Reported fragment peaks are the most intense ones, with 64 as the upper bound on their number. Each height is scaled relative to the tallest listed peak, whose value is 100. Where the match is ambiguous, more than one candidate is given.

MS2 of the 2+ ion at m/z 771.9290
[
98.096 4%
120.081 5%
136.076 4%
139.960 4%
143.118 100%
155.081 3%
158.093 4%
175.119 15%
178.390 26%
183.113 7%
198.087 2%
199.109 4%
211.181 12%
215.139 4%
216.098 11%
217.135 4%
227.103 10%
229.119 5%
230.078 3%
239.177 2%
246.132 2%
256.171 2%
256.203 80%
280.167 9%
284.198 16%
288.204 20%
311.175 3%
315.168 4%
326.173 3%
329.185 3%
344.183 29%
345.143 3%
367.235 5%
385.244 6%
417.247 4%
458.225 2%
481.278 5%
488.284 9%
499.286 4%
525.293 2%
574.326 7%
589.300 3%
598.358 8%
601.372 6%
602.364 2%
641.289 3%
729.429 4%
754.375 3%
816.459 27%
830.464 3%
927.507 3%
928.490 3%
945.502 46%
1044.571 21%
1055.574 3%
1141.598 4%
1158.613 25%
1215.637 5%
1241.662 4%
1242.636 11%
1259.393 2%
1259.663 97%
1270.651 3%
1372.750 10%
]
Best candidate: [Carbamidomethyl]-LITNVESQLAEIR
Match probability: 0.80
Next best: something unlisted, 0.20
Fragment assignments: [(143.118, "a1"), (158.093, "y1-NH3"), (175.119, "y1"), (198.087, "TN-H2O internal"), (215.139, "IT internal"), (216.098, "TN internal"), (229.119, "VE internal"), (256.203, "a2"), (284.198, "b2"), (288.204, "y2"), (315.168, "TNV internal"), (329.185, "ITN internal"), (345.143, "ESQ internal"), (367.235, "b3-H2O"), (385.244, "b3"), (417.247, "y3"), (458.225, "ESQL internal"), (481.278, "b4-H2O"), (488.284, "y4"), (499.286, "b4"), (598.358, "b5"), (601.372, "y5"), (729.429, "y6"), (816.459, "y7"), (945.502, "y8"), (1044.571, "y9"), (1055.574, "b9"), (1141.598, "y10-NH3"), (1158.613, "y10"), (1241.662, "y11-H2O"), (1242.636, "y11-NH3"), (1259.663, "y11"), (1372.750, "y12")]

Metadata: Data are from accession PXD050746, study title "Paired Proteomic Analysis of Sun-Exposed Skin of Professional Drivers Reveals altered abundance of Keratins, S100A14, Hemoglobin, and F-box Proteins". Organism of origin: Homo sapiens. Experimental condition: material: facial skin (microdermabrasion sample). Proteolysis: trypsin. These are HCD spectra acquired on Orbitrap Fusion Lumos.